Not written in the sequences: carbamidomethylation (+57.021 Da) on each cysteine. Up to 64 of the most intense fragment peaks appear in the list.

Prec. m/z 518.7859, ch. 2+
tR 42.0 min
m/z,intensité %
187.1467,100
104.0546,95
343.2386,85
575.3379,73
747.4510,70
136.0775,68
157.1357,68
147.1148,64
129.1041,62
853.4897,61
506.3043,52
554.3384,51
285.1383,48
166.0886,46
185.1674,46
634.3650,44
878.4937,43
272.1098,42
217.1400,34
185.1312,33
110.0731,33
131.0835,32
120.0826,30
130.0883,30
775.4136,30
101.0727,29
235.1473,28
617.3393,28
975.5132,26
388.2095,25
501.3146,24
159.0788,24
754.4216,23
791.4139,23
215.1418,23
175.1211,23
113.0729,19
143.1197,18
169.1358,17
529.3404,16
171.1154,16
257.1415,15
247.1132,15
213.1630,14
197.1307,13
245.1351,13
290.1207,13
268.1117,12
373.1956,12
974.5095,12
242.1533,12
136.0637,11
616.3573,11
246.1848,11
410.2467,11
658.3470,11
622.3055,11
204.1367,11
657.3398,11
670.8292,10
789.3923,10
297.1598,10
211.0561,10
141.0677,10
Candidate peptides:
1) GTMLQYPVK: 99%
Precursor error: +14.4 ppm | Explained intensity: 41% | Cleavages seen: 7 of 8 | Protein match: Adenine DNA glycosylase (mutY, A0AAW8R920) | Position in protein: 223-231 | Measured neutral mass: 1035.557 Da
Fragment annotation: 101.0727 is imm. Q, 104.0546 is imm. M, 129.1041 is y1-H2O, 130.0883 is y1-NH3, 131.0835 is a2, 136.0775 is imm. Y, 141.0677 is b2-H2O, 147.1148 is y1, 159.0788 is b2, 246.1848 is y2, 272.1098 is b3-H2O, 290.1207 is b3, 343.2386 is y3, 373.1956 is internal MLQ, 506.3043 is y4, 617.3393 is y5-NH3, 634.3650 is y5, 747.4510 is y6, 878.4937 is y7

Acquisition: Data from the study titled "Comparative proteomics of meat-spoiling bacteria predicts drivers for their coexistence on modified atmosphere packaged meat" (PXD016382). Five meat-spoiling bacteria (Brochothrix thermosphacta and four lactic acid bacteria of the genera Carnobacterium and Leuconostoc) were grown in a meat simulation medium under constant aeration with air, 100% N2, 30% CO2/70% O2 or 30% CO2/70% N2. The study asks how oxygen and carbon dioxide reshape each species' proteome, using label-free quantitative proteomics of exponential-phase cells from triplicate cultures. Sample details: material: bacterial cells; medium: meat simulation medium; time: exponential growth phase. The digesting enzyme was trypsin. Instrument: Q Exactive HF-X; fragmentation: HCD.